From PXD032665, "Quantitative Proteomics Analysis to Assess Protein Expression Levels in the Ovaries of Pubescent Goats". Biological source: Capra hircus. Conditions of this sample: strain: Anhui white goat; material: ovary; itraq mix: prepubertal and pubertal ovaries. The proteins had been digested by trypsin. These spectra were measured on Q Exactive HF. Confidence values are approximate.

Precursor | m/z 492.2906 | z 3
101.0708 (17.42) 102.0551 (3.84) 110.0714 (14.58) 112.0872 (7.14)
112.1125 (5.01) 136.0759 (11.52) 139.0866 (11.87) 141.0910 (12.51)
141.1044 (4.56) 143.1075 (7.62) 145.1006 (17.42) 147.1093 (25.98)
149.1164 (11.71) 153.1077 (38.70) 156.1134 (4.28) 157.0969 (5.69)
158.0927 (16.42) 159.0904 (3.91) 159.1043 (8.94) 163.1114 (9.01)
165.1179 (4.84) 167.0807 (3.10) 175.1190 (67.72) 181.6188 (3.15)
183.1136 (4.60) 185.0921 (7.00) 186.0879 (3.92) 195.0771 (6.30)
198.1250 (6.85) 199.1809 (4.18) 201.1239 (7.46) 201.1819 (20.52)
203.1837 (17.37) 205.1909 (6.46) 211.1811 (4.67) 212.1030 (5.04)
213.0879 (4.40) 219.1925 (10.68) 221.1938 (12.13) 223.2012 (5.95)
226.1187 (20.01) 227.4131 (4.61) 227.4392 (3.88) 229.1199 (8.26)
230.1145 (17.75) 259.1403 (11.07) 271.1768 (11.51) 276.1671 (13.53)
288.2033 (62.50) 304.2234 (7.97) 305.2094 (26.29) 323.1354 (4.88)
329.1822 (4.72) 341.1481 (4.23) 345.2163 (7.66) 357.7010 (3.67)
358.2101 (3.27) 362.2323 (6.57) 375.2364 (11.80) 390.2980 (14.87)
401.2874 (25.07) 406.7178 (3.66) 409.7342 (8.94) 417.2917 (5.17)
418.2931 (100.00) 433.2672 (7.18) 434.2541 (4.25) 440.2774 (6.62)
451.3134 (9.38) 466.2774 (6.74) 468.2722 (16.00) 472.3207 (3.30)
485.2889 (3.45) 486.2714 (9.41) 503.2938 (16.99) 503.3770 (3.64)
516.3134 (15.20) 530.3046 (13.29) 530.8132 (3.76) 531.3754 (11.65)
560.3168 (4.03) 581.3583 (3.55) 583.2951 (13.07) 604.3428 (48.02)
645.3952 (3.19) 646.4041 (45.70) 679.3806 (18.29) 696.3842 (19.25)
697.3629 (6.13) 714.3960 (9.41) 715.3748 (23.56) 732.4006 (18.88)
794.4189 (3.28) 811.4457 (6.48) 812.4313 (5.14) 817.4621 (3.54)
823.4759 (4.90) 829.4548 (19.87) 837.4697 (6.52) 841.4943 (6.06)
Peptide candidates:
- (itraq8)-LIDPQTQVTR (near certain)
Modifications: an iTRAQ 8-plex tag on the N-terminus
Mass error: +2.8 ppm
Matched intensity: 40%
Bond coverage: 9 of 9
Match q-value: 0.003
Order taken from the database: none
What each peak is:
ion	m/z
immonium Q	101.07
immonium R-NH3	112.09
y1-NH3	158.09
y1	175.12
y2-NH3	259.14
y2	276.17
int TQV	329.18
int DPQ	341.15
y6-H2O^2+	357.70
y3-NH3	358.21
y3	375.24
a1	390.30
y7-NH3^2+	406.72
b1	418.29
y4-H2O	485.29
y4-NH3	486.27
y4	503.29
b2	531.38
y5	604.34
b3	646.40
y6-H2O	714.40
y6-NH3	715.37
y6	732.40
y7-H2O	811.45
y7-NH3	812.43
y7	829.45